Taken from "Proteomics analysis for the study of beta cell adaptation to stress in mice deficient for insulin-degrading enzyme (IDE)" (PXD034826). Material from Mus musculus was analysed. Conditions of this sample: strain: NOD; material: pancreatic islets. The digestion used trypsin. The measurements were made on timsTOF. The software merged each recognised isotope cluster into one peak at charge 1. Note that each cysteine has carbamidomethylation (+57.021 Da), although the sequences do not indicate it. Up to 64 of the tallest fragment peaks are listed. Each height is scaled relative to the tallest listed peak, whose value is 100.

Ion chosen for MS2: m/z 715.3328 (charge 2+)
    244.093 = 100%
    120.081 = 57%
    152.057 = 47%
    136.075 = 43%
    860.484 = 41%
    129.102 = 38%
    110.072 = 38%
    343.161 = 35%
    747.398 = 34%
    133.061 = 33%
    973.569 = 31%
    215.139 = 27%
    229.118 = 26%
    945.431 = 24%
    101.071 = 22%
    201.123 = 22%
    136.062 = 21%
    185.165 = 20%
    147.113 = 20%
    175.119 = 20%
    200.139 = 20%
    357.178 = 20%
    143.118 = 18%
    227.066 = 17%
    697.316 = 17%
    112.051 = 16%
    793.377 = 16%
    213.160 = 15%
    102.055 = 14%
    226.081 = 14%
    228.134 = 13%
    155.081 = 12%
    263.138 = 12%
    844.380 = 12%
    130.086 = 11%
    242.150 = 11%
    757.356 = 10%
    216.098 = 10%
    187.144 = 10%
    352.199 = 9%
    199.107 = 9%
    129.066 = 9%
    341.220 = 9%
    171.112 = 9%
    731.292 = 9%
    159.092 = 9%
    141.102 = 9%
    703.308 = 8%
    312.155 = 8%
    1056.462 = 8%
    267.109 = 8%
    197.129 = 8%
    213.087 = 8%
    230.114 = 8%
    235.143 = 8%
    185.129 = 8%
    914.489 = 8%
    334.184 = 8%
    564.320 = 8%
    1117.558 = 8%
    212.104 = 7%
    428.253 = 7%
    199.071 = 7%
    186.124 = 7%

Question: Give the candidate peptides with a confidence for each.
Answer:
1) DQLQTFSEEHPV - 0.99

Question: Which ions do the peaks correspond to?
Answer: 244.093 -> b2, 120.081 -> F immonium, 110.072 -> H immonium, 215.139 -> y2, 945.431 -> y8, 101.071 -> Q immonium, 357.178 -> b3, 227.066 -> b2-NH3, 697.316 -> y6, 102.055 -> E immonium, 226.081 -> b2-H2O, 844.380 -> y7, 216.098 -> a2, 352.199 -> y3, 1056.462 -> y9-NH3, 197.129 -> y2-H2O

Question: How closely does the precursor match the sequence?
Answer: With a calculated m/z of 715.3333, the error comes to -0.8 ppm.

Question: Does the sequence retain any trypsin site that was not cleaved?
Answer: No missed cleavages.